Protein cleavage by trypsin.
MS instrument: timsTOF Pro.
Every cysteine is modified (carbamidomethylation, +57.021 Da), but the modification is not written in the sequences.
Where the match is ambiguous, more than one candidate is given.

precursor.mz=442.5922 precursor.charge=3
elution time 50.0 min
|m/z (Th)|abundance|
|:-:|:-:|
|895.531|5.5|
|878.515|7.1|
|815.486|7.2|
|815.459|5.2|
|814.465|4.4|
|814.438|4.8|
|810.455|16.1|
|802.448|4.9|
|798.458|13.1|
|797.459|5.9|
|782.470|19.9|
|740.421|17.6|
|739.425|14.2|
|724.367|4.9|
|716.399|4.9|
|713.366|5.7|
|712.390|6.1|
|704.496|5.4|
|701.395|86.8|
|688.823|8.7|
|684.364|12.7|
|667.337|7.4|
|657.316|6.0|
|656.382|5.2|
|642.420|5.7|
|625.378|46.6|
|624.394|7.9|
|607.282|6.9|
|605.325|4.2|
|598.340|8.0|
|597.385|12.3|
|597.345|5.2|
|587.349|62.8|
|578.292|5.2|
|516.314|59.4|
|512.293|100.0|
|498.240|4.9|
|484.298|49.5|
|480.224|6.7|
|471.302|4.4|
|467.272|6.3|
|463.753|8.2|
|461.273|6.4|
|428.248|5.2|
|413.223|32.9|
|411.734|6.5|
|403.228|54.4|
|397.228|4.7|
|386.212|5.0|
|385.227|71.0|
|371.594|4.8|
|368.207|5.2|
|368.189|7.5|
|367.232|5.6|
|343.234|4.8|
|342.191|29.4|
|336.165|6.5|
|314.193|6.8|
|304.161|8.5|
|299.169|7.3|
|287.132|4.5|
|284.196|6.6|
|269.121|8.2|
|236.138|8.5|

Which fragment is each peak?
b5 at 512.293 | y6 at 701.395 | y5 at 587.349 | y4 at 516.314 | y3 at 403.228 | a5 at 484.298 | b6 at 625.378 | b4 at 413.223 | b3 at 342.191 | b8 at 810.455 | b7 at 739.425 | y6-17 at 684.364 | a6 at 597.385 | y2 at 304.161 | int. LNA at 299.169 | a3 at 314.193 | int. AVL at 284.196 | y7-17 at 797.459 | y8-18 at 895.531 | y2-17 at 287.132 | y7 at 814.465

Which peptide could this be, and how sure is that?
RANAVLNALVER (high)

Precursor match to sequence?
m/z (calc) = 442.5931; error = -2.1 ppm.

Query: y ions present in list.
y2, y3, y4, y5, y6 and y7.

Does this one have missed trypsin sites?
n = 1; after R1.